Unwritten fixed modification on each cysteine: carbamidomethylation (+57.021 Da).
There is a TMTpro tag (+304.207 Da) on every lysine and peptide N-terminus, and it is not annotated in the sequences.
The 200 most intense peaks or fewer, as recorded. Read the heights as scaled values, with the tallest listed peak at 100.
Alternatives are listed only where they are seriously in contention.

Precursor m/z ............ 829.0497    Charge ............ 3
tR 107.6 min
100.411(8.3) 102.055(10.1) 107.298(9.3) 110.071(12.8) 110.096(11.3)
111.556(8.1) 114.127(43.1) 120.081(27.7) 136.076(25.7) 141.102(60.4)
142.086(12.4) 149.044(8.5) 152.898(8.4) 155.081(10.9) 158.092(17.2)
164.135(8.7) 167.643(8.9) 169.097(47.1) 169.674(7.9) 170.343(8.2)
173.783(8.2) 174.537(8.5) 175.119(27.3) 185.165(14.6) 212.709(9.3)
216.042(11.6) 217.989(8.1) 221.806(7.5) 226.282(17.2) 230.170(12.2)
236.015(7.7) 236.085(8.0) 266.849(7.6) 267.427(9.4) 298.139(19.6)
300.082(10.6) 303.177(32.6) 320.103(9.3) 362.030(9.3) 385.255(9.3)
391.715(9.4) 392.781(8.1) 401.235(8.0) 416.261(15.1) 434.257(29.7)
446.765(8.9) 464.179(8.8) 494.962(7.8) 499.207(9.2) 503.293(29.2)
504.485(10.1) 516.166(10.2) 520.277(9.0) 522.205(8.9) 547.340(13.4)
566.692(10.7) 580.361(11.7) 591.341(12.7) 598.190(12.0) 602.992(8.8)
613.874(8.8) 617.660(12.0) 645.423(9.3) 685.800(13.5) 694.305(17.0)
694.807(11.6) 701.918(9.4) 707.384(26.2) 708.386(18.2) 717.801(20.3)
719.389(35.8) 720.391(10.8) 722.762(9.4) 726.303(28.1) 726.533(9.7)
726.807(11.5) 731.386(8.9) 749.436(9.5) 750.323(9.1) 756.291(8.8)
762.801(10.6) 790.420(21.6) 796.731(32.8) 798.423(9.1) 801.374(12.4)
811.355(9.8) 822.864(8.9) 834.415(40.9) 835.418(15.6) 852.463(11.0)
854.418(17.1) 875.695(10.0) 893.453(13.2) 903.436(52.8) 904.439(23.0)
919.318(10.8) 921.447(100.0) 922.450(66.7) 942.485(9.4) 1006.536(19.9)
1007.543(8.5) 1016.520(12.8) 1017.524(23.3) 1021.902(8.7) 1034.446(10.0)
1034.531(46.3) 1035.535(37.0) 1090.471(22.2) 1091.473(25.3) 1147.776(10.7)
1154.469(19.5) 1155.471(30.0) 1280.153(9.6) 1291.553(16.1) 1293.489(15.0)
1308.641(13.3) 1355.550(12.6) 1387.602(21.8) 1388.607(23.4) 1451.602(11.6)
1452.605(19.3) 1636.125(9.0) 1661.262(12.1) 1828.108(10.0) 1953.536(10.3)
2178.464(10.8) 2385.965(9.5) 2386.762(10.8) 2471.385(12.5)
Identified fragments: y1 +R 175.119, y3 +GA 303.177, y4 +L 416.261, y5 +S 503.293, y7 +GF 707.384, y8 +M[+15.9949] 854.418, y10 +GY[+79.9663] 1154.469, y13 +PAE 1451.602, y13²⁺ 726.303, b1 +E 434.257, b2 +L 547.340, b4 +GD 719.389, b5 +D 834.415, b6 +S 921.447, b7 +L 1034.531, y1-NH3 158.092, y8-CH4SO 790.420, y10-CH4SO 1090.471, y13-CH4SO 1387.602, y13-CH4SO²⁺ 694.305, b6-H2O 903.436, b7-H2O 1016.520, a6 893.453, a7 1006.536, internal PAE 298.139, internal PAEGY[+79.9663] 598.190, immonium E 102.055, immonium F 120.081, immonium Y 136.076, immonium Y(ph) 216.042, y13-CH4SO²⁺+i 694.807, y7+i 708.386, b4+i 720.391, y13²⁺+i 726.807, b5+i 835.418, b6-H2O+i 904.439, b6+i 922.450, a7+i 1007.543, b7+i 1035.535, y10-CH4SO+i 1091.473, y13-CH4SO+i 1388.607, y13+i 1452.605
Interpretation: ELGDDSLPAEGY[+79.9663]M[+15.9949]GFSLGAR
Posterior probability: 99%
Theoretical neutral mass: 2484.1205 Da; Precursor mass error: +2.7 ppm; Share of listed intensity explained: 50%; Protein's organism: Homo sapiens; Neutral mass: 2484.127 Da; Stretches of unproven order: G3-D4, P8-E10, G11-Y12, G14-F15, G18-A19

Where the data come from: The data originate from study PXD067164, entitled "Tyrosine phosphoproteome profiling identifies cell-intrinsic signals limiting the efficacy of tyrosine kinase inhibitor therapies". Organism(s): Homo sapiens. Sample details: material: cultured cancer cells; medium: RPMI-1640 with 10% FBS; extract: phosphotyrosine peptide immunoprecipitation then Fe-NTA enrichment. Enzyme: trypsin. Run on Orbitrap Exploris 480, fragmented with HCD.